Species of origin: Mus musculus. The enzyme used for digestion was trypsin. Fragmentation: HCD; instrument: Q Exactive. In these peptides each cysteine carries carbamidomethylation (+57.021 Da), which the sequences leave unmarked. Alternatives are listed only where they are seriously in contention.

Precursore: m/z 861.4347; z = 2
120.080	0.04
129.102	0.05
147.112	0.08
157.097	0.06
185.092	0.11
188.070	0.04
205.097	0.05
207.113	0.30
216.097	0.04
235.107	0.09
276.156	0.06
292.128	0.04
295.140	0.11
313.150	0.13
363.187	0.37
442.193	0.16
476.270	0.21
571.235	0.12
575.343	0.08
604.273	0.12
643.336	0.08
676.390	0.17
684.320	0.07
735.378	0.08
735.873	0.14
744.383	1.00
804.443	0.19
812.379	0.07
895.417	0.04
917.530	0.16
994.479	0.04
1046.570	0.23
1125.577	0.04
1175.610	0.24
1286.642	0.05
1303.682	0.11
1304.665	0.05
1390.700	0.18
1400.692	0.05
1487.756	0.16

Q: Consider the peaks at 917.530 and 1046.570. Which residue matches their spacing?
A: The residue matching the gap of 129.040 is glutamate (E), residue mass 129.043.

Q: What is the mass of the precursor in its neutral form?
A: Take the m/z, subtract 1.00728, multiply what remains by 2, and you get 1720.855 Da.

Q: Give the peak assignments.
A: 147.112 y1 +K, 276.156 y2 +E, 363.187 y3 +S, 476.270 y4 +I, 575.343 y5 +V, 676.390 y6 +T, 804.443 y7 +Q, 917.530 y8 +L, 1046.570 y9 +E, 1175.610 y10 +E, 1303.682 y11 +Q, 1390.700 y12 +S, 1487.756 y13 +P, 744.383 y13^2, 235.107 b2 +SF, 129.102 y1-H2O, 1286.642 y11-NH3, 643.336 y11-H2O^2, 735.378 y13-H2O^2, 735.873 y13-NH3^2, 207.113 a2, 157.097 PS-CO internal, 185.092 PS internal, 216.097 SQ internal, 295.140 PSQ-H2O internal, 313.150 PSQ internal, 442.193 PSQE internal, 571.235 PSQEE internal, 684.320 PSQEEL internal, 120.080 imm. F

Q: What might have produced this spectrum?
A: SFPSQEELQTVISEK [99%]